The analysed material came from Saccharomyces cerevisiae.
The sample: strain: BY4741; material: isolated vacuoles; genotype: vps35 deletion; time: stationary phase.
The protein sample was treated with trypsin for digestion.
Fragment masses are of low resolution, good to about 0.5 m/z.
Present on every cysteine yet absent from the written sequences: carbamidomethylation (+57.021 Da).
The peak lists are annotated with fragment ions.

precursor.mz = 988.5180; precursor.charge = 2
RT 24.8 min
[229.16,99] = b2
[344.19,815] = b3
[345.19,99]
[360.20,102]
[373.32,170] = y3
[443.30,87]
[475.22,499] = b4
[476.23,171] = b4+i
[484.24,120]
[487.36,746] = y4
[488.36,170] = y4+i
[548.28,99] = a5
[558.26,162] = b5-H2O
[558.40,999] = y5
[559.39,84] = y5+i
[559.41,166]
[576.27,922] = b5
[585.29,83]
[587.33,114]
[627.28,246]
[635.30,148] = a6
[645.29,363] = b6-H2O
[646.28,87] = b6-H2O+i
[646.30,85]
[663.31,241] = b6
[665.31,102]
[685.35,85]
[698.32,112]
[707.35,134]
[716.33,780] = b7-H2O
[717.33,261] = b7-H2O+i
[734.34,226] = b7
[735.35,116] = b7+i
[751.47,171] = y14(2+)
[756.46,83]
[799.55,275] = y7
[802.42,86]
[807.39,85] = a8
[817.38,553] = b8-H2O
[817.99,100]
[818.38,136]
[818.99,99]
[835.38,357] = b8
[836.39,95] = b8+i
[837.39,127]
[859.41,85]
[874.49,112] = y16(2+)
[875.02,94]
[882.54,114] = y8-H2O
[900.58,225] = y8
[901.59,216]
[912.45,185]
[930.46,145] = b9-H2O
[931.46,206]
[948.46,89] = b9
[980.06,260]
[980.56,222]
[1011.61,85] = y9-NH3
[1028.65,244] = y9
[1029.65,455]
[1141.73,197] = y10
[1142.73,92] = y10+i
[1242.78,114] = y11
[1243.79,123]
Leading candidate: DLDMTSATLQTQIANIIK
Confidence in the match: almost certain
Modifications: none; Elemental formula: C84H146N22O30S; Precursor error: -4.1 ppm; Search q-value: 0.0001; Source protein: Chromatin structure-remodeling complex subunit SFH1 (SFH1, Q06168); Protein positions: 242-259; Taxon: Saccharomyces cerevisiae; Neutral mass: 1975.021 Da; Residues whose order the peaks leave open: D1-L2, Q12-I13, I16-K18